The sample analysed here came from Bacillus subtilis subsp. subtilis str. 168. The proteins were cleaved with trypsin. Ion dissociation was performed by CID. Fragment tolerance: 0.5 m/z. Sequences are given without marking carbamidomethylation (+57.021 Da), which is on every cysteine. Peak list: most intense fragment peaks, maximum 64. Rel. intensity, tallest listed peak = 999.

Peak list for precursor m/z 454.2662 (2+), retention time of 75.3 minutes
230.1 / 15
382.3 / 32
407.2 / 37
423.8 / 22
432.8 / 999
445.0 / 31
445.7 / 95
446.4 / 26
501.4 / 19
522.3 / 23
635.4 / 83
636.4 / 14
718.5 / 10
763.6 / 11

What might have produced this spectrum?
{"(carb)-TKLDFLK": 0.90}

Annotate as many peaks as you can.
y_3 = 407.2 | y_4 = 522.3 | y_5 = 635.4 | y_6^2 = 382.3 | b_4 = 501.4 | y_5 13C = 636.4

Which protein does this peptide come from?
3-methyl-2-oxobutanoate hydroxymethyltransferase (panB, P52996), residues 3 to 9.

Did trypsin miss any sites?
1 found, after K2.